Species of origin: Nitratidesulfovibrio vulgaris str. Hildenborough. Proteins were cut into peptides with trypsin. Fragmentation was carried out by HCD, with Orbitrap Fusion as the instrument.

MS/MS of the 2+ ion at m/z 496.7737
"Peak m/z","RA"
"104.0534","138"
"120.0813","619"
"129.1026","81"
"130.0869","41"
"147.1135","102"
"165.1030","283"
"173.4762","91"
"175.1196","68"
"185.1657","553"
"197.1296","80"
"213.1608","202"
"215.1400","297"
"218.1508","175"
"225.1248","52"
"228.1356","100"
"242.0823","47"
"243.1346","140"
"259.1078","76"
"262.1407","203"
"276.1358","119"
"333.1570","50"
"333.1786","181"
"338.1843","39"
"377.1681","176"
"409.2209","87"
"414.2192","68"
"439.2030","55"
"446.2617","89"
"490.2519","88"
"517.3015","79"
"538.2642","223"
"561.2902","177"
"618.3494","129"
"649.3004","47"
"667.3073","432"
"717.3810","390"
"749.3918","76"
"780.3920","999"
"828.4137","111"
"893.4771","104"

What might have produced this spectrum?
VIIEEAYR, 99%

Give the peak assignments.
780.3920 → y6+
185.1657 → a2+
667.3073 → y5+
538.2642 → y4+
213.1608 → b2+
893.4771 → y7+
409.2209 → y3+
175.1196 → y1+
649.3004 → y5-H2O+
338.1843 → y2+
Another precursor seems to contribute: FQGVAIDDK, charge 2, m/z 496.76; its peaks: y1+ 147.1135, y2+ 262.1407, b2+ 276.1358, b3+ 333.1570, y3+ 377.1681, y4+ 490.2519, y5+ 561.2902, y7+ 717.3810